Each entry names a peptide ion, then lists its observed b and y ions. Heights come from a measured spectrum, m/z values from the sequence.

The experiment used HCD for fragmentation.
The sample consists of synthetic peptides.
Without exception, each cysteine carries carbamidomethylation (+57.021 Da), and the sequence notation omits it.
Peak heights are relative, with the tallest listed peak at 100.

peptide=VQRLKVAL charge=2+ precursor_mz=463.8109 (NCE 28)
132.1019 / 21% y1
203.1390 / 52% y2
228.1343 / 7% b2
302.2074 / 6% y3
313.2108 / 12% b5(2+)
362.7451 / 56% b6(2+)
398.2636 / 100% b7(2+)
414.2767 / 9% y7(2+)
430.3024 / 3% y4
497.3195 / 8% b4
543.3865 / 3% y5
625.4144 / 62% b5
699.4875 / 10% y6
724.4828 / 56% b6
795.5200 / 10% b7
827.5461 / 11% y7

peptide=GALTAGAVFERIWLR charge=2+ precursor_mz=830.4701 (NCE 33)
129.0659 / 4% b2
175.1190 / 100% y1
242.1499 / 32% b3
288.2030 / 10% y2
343.1976 / 23% b4
414.2347 / 12% b5
471.2562 / 6% b6
474.2823 / 19% y3
542.2933 / 12% b7
559.8271 / 7% y8(2+)
587.3664 / 22% y4
595.3456 / 9% y9(2+)
623.8564 / 11% y10(2+)
659.3749 / 13% y11(2+)
709.8988 / 18% y12(2+)
743.4675 / 24% y5
766.4408 / 17% y13(2+)
788.4301 / 4% b9
801.9594 / 10% y14(2+)
1073.5739 / 12% b11
1186.6578 / 15% b12
1246.7054 / 14% y10
1317.7427 / 9% y11
1372.7372 / 11% b13
1418.7903 / 5% y12
1485.8213 / 33% b14

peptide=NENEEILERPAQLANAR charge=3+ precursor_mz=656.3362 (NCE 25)
175.1190 / 2% y1
244.0928 / 41% b2
336.6930 / 1% y6(2+)
358.1357 / 6% b3
360.1990 / 1% y3
420.7379 / 3% y8(2+)
431.2361 / 3% y4
487.1783 / 9% b4
498.7885 / 17% y9(2+)
544.3202 / 3% y5
563.3098 / 29% y10(2+)
564.2700 / 2% b9(2+)
612.7964 / 1% b10(2+)
616.2209 / 7% b5
619.8518 / 73% y11(2+)
672.3787 / 2% y6
676.3939 / 50% y12(2+)
712.3442 / 1% b12(2+)
729.3050 / 3% b6
740.9152 / 49% y13(2+)
743.4158 / 1% y7
805.4365 / 36% y14(2+)
840.4686 / 6% y8
842.3890 / 1% b7
862.4579 / 100% y15(2+)
926.9792 / 5% y16(2+)
971.4316 / 1% b8
1127.5327 / 1% b9

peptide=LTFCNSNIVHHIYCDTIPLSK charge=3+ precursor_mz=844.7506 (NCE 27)
147.1128 / 9% y1
215.1390 / 38% b2
234.1448 / 17% y2
444.2816 / 87% y4
658.4134 / 9% y6
662.3168 / 18% b11(2+)
673.8423 / 12% y11(2+)
718.8588 / 7% b12(2+)
742.3718 / 20% y12(2+)
791.9059 / 22% y13(2+)
848.4480 / 10% y14(2+)
905.4694 / 14% y15(2+)
933.4710 / 11% y8
937.9193 / 16% b15(2+)
948.9855 / 38% y16(2+)
988.4431 / 11% b16(2+)
1006.0069 / 53% y17(2+)
1044.9851 / 10% b17(2+)
1086.0222 / 80% y18(2+)
1096.5343 / 29% y9
1159.5564 / 100% y19(2+)
1209.6184 / 7% y10
1210.0803 / 18% y20(2+)
1346.6772 / 9% y11

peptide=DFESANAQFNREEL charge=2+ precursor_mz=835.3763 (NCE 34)
132.1019 / 10% y1
263.1026 / 100% b2
392.1452 / 39% b3
479.1772 / 12% b4
546.2882 / 24% y4
550.2144 / 5% b5
660.3311 / 37% y5
664.2573 / 2% b6
735.2944 / 11% b7
807.3995 / 65% y6
863.3530 / 1% b8
935.4581 / 53% y7
1006.4952 / 53% y8
1120.5382 / 60% y9
1191.5753 / 28% y10
1278.6073 / 36% y11
1280.5654 / 2% b11
1407.6499 / 5% y12